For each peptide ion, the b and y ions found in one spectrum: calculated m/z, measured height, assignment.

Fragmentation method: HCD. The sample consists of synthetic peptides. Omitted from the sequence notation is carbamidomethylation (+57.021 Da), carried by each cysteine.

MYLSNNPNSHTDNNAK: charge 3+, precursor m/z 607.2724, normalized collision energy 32
147.113 19 y1
218.150 13 y2
295.111 100 b2
332.193 6 y3
408.195 16 b3
443.704 3 y8 2+
446.236 26 y4
500.726 6 y9 2+
549.252 74 y10 2+
561.263 13 y5
606.274 29 y11 2+
662.310 29 y6
663.295 29 y12 2+
706.811 94 y13 2+
763.353 81 y14 2+
799.369 23 y7
844.885 19 y15 2+
886.401 19 y8
1000.444 10 y9
1097.497 68 y10
1211.540 6 y11

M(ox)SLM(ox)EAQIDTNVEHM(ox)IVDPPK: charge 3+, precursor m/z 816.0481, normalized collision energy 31
147.113 4 y1
235.075 12 b2
244.166 17 y2
341.218 100 y3
348.159 13 b3
456.245 1 y4
495.194 4 b4
624.237 2 b5
695.274 2 b6
698.350 1 y12 2+
755.864 2 y13 2+
812.406 3 y14 2+
823.332 2 b7
876.435 3 y15 2+
911.954 3 y16 2+
936.417 1 b8
952.492 2 y8
976.475 3 y17 2+
1049.993 1 y18 2+
1081.535 3 y9
1106.535 3 y19 2+

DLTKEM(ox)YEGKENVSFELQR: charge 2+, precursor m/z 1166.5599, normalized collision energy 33
175.119 70 y1
229.118 43 b2
303.178 26 y2
330.166 32 b3
416.262 53 y3
458.261 13 b4
545.304 28 y4
587.304 77 b5
692.373 28 y5
734.339 23 b6
779.405 100 y6
878.473 34 y7
937.933 19 y15 2+
992.516 62 y8
1001.981 23 y16 2+
1052.504 17 y17 2+
1109.046 15 y18 2+
1121.559 68 y9
1249.654 19 y10
1306.675 72 y11
1435.718 26 y12

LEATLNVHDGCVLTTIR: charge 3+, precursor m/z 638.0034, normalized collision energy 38
175.119 45 y1
243.134 89 b2
288.203 5 y2
314.171 4 b3
389.251 14 y3
490.298 31 y4
586.298 62 y10 2+
603.382 31 y5
635.832 5 y11 2+
692.854 6 y12 2+
702.451 17 y6
749.396 11 y13 2+
799.920 3 y14 2+
835.438 5 y15 2+
862.482 12 y7
919.503 100 y8
1034.530 100 y9
1171.589 90 y10
1270.657 17 y11
1384.700 13 y12

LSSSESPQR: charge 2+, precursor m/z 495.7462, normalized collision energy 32
175.119 28 y1
201.123 41 b2
400.230 14 y3
487.262 71 y4
616.305 14 y5
703.337 45 y6
790.369 100 y7
877.401 67 y8

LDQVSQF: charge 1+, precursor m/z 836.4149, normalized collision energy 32
166.086 20 y1
229.118 100 b2
357.177 13 b3
381.177 21 y3
456.245 28 b4
608.304 5 y5

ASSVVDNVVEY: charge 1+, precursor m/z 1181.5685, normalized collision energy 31
159.076 8 b2
182.081 3 y1
246.108 15 b3
345.177 69 b4
410.192 20 y3
444.245 37 b5
509.261 5 y4
559.272 34 b6
673.315 53 b7
772.384 100 b8
871.452 9 b9

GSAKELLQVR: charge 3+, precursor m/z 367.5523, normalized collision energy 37
145.061 12 b2
175.119 75 y1
274.187 55 y2
344.193 9 b4
402.246 100 y3
473.235 28 b5
515.330 25 y4
586.320 22 b6
628.414 16 y5
757.457 27 y6

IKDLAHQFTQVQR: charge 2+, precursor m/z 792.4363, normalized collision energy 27
175.119 18 y1
242.186 5 b2
303.178 11 y2
357.213 20 b3
402.246 10 y3
470.297 5 b4
522.273 30 y8 2+
530.305 9 y4
541.334 26 b5
557.791 7 y9 2+
614.333 30 y10 2+
631.352 18 y5
671.847 93 y11 2+
678.393 47 b6
735.894 49 y12 2+
778.421 53 y6
806.452 25 b7
906.479 65 y7
953.520 16 b8
1043.538 100 y8
1054.568 7 b9
1114.575 48 y9
1182.627 5 b10
1227.659 12 y10
1281.695 9 b11
1342.686 27 y11
1409.754 11 b12

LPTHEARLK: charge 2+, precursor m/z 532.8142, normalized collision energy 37
147.113 6 y1
211.144 19 b2
260.197 3 y2
312.192 4 b3
377.222 93 y6 2+
403.219 7 b7 2+
416.298 4 y3
427.746 45 y7 2+
449.251 1 b4
459.761 3 b8 2+
476.272 100 y8 2+
487.335 38 y4
578.293 3 b5
616.378 65 y5
649.330 1 b6
753.437 63 y6
805.432 4 b7
854.484 75 y7
951.537 23 y8